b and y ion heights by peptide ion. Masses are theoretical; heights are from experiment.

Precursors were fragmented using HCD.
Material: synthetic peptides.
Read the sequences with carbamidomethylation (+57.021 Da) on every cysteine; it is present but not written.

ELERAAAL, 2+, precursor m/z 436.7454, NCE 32
132.1019	999	y_1+
203.1390	390	y_2+
243.1339	30	b_2+
300.1610	10	b_5++
371.1981	20	b_7++
501.3144	140	y_5+
528.2776	80	b_4+
599.3148	90	b_5+
630.3569	619	y_6+
670.3519	260	b_6+
741.3890	360	b_7+
743.4410	110	y_7+

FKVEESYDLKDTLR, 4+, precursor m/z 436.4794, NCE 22
175.1190	30	y_1+
252.6445	40	b_4++
276.1707	80	b_2+
288.2030	30	y_2+
316.6899	90	y_5++
317.1658	100	b_5++
341.8538	80	y_8+++
360.6818	70	b_6++
370.8645	100	y_9+++
373.2320	999	y_6++
375.2391	40	b_3+
389.2507	60	y_3+
430.7455	500	y_7++
442.2134	10	b_7++
489.9157	40	y_12+++
499.7269	170	b_8++
504.2816	380	b_4+
512.2771	529	y_8++
532.6140	460	y_13+++
555.7931	749	y_9++
620.3164	190	b_10++
632.3726	80	y_5+
633.3243	70	b_5+
684.8357	40	y_11++
720.3563	110	b_6+
734.3699	20	y_12++
745.4567	20	y_6+
860.4836	20	y_7+
883.4196	10	b_7+
998.4465	20	b_8+

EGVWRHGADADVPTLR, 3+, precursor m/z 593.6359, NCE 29
175.1190	90	y_1+
187.0713	130	b_2+
243.6554	190	y_4++
286.1397	30	b_3+
288.2030	20	y_2+
293.1896	20	y_5++
383.1932	40	b_6++
389.2507	40	y_3+
411.7039	100	b_7++
447.2225	100	b_8++
472.2191	10	b_4+
486.3035	999	y_4+
504.7359	270	b_9++
540.2545	100	b_10++
576.2938	100	y_11++
585.3719	380	y_5+
597.7679	629	b_11++
628.3202	50	b_5+
647.3022	120	b_12++
654.3444	140	y_12++
700.3988	220	y_6+
747.3840	460	y_13++
765.3791	60	b_6+
771.4359	200	y_7+
796.9182	80	y_14++
822.4006	20	b_7+
825.4290	120	y_15++
886.4629	170	y_8+
957.5000	50	y_9+
1008.4646	30	b_9+
1014.5214	70	y_10+
1194.5287	60	b_11+
1293.5970	20	b_12+